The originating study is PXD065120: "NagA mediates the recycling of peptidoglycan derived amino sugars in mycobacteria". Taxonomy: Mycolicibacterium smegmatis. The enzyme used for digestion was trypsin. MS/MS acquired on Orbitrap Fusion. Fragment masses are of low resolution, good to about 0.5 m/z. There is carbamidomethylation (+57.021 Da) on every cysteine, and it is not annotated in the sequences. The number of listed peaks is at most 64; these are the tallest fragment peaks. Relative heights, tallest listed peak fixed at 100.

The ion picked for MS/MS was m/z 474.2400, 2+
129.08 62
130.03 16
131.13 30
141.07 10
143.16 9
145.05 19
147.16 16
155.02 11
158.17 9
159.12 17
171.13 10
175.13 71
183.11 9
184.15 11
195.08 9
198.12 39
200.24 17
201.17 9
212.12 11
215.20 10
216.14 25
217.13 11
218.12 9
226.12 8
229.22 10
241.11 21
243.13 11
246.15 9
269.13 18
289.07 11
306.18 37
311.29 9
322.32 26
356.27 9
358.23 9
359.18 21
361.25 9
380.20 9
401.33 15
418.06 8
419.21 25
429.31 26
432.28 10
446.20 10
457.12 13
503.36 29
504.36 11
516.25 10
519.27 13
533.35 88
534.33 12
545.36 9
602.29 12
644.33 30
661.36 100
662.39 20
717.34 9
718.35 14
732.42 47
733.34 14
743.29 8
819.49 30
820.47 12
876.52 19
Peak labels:
| m/z | ion |
|---|---|
| 175.13 | y1 |
| 306.18 | y2 |
| 419.21 | y3 |
| 533.35 | y4 |
| 661.36 | y5 |
| 732.42 | y6 |
| 819.49 | y7 |
| 876.52 | y8 |
| 129.08 | b2 |
| 216.14 | b3 |
| 516.25 | y4-NH3 |
| 644.33 | y5-NH3 |
| 198.12 | b3-H2O |
| 269.13 | b4-H2O |
| 534.33 | y4 13C |
| 662.39 | y5 13C |
| 733.34 | y6 13C |
| 820.47 | y7 13C |
Candidate: AGSAQNLMR
How sure: firm
Not ruled out: none
Modified residues: none
Molecular formula: C37H66N14O13S
Calculated monoisotopic mass: 946.4654 Da
Cleavages seen: 8 of 8
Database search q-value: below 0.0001
Protein match: L-glutamate gamma-semialdehyde dehydrogenase (rocA, I7GET1)
Protein's organism: Mycolicibacterium smegmatis